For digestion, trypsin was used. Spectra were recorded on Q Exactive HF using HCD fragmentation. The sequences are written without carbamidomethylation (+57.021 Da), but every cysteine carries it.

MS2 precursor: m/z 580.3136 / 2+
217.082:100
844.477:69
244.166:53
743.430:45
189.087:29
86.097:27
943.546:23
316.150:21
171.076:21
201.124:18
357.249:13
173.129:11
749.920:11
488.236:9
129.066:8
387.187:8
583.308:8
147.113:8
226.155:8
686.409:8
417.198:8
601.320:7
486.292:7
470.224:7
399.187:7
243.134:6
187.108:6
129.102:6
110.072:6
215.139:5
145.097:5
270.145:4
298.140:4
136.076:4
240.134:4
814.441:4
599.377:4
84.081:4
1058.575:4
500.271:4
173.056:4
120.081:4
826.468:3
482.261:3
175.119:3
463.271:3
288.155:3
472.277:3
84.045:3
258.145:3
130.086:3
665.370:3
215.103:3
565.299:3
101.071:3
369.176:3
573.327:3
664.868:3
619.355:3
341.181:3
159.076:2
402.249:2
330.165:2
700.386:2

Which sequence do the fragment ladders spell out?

Neutral precursor mass: 1158.613 Da, from m/z 580.3136 at charge 2+.

With water plus a proton (19.018) as the starting point, the y ladder from the C-terminus reads:
y1 147.113: +128.095 = K
y2 244.166: +97.053 = P
y3 357.249: +113.083 = L/I
y4 486.292: +129.043 = E
y5 599.377: +113.085 = L/I
y6 686.409: +87.032 = S
y7 743.430: +57.021 = G
y8 844.477: +101.047 = T
y9 943.546: +99.069 = V
y10 1058.575: +115.029 = D
Beyond the last y ion, up to the whole peptide (MH+): 101.04 = T

b-ion ladder, read starting at the N-terminus, from a single proton (1.007):
b2 217.082: +216.075 = possibly D + T, or E + S
b3 316.150: +99.068 = V
b4 417.198: +101.048 = T

Matched to TDVTGSIELPK, 1158.613 Da calc. Note that the steps do not separate L from I.

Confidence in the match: very strong
Ions assigned: [(84.045, "imm E-H2O"), (84.081, "imm K-NH3"), (86.097, "imm L/I"), (129.102, "y1-H2O"), (130.086, "y1-NH3"), (147.113, "y1"), (159.076, "TG internal"), (173.129, "VT-CO internal"), (187.108, "DV-CO internal"), (189.087, "a2"), (201.124, "VT internal"), (215.103, "DV internal"), (215.139, "IE-CO internal"), (217.082, "b2"), (226.155, "y2-H2O"), (240.134, "VTG-H2O internal"), (243.134, "IE internal"), (244.166, "y2"), (258.145, "VTG internal"), (288.155, "a3"), (298.140, "b3-H2O"), (316.150, "b3"), (330.165, "SIE internal"), (357.249, "y3"), (387.187, "GSIE internal"), (399.187, "b4-H2O"), (417.198, "b4"), (463.271, "y9-H2O 2+"), (472.277, "y9 2+"), (486.292, "y4"), (599.377, "y5"), (686.409, "y6"), (743.430, "y7"), (826.468, "y8-H2O"), (844.477, "y8"), (943.546, "y9"), (1058.575, "y10")]